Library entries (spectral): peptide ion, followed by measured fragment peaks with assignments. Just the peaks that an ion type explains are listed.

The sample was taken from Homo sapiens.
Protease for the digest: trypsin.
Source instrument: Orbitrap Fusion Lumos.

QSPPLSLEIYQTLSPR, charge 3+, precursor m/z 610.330
175.118   31 y(1)
272.171   35 y(2)
308.194   27 int(PPL)
359.205   70 y(3)
573.334   87 y(5)
701.395   92 y(6)
723.406   28 b(7)
834.436   41 b(8)-H2O
852.444   55 b(8)
864.458   100 y(7)
Probability correct: 0.99

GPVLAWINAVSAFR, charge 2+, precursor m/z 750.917
127.086   24 a(2)
155.081   38 b(2)
159.092   19 immonium W
175.118   13 y(1)
226.155   11 a(3)
254.149   42 b(3)
339.240   11 a(4)
367.233   10 b(4)
463.224   10 y(4)-NH3
579.325   11 y(5)
764.413   52 y(7)
877.489   74 y(8)
1063.566   100 y(9)
1134.600   94 y(10)
1230.648   11 y(11)-NH3
1231.652   11 y(11)-NH3 13C
1247.685   35 y(11)
1346.741   10 y(12)
Probability correct: 0.99